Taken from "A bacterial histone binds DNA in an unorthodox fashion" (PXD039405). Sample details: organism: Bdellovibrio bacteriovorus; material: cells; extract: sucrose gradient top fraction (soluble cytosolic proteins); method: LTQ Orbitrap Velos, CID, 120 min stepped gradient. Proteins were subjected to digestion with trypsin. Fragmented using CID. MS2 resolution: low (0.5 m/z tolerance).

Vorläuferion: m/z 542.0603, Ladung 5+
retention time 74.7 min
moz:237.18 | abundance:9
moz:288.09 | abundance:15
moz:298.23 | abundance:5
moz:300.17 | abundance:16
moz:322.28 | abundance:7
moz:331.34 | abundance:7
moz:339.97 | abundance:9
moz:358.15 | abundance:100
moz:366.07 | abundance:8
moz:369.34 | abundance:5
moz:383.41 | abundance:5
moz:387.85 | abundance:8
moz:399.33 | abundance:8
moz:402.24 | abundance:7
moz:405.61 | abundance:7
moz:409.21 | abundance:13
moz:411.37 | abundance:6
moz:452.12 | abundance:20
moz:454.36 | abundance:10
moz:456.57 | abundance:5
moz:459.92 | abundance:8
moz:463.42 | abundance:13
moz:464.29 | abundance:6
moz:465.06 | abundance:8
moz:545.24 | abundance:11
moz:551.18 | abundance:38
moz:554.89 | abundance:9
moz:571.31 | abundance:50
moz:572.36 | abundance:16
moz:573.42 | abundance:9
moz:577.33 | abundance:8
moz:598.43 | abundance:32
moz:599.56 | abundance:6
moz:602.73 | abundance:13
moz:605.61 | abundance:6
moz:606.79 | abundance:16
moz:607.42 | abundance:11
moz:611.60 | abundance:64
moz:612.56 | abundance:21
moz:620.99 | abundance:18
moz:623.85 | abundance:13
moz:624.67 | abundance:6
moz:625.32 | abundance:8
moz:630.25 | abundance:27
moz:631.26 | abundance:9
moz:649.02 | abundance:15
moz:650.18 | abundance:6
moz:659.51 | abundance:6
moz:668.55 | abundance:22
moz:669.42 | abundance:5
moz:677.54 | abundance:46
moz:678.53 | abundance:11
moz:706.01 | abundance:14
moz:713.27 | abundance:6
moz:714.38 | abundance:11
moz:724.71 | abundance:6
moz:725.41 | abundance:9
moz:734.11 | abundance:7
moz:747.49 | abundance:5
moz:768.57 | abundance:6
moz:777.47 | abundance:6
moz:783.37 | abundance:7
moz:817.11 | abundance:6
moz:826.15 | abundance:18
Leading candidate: TYHIDAHSMPSLGTSEHRDPGELR - 0.99
Modified residues: none | Calculated mass: 2705.2616 Da | Precursor error: +1.3 ppm | From protein: Formiminoglutamase (B9G79_10855, A0A1Z3N989) | Position in protein: 161-184 | Protein's organism: Bdellovibrio bacteriovorus | Precursor neutral mass: 2705.265 Da
What each peak is:
| m/z | ion |
|---|---|
| 288.09 | y(2) +LR |
| 571.31 | y(5) +PGE |
| 554.89 | y(9)(2+) |
| 598.43 | y(10)(2+) +S |
| 649.02 | y(11)(2+) +T |
| 777.47 | y(14)(2+) +SLG |
| 826.15 | y(15)(2+) +P |
| 551.18 | y(15)(3+) |
| 623.85 | y(17)(3+) +SM |
| 402.24 | b(3) +TYH |
| 630.25 | b(5) +ID |
| 463.42 | b(8)(2+) +AHS |
| 620.99 | b(11)(2+) +MPS |
| 706.01 | b(13)(2+) +LG |
| 237.18 | a(2) |
| 452.12 | y(12)(3+) or b(12)(3+) |
| 677.54 | y(12)(2+) or b(12)(2+) |
| 572.36 | y(5) M+1 |
| 631.26 | b(5) M+1 |